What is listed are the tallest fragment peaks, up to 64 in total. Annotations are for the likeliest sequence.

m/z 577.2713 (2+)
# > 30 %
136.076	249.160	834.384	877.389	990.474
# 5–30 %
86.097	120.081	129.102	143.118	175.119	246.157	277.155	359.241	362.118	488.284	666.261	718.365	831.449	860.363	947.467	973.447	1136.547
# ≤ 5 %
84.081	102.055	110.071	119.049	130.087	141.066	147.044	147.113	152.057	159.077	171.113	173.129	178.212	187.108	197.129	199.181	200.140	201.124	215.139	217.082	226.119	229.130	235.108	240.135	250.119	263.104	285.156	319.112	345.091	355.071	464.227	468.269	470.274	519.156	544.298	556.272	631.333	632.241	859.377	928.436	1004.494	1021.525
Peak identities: nothing assigned
Best candidate: unknown
Measured neutral mass: 1152.528 Da

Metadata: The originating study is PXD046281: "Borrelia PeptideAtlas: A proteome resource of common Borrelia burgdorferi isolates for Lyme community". Origin (species): Borreliella burgdorferi. Sample details: run type: fraction series; strain: B31-5A4; extract: total proteome, high pH reversed-phase fractionation; fraction: fraction 1.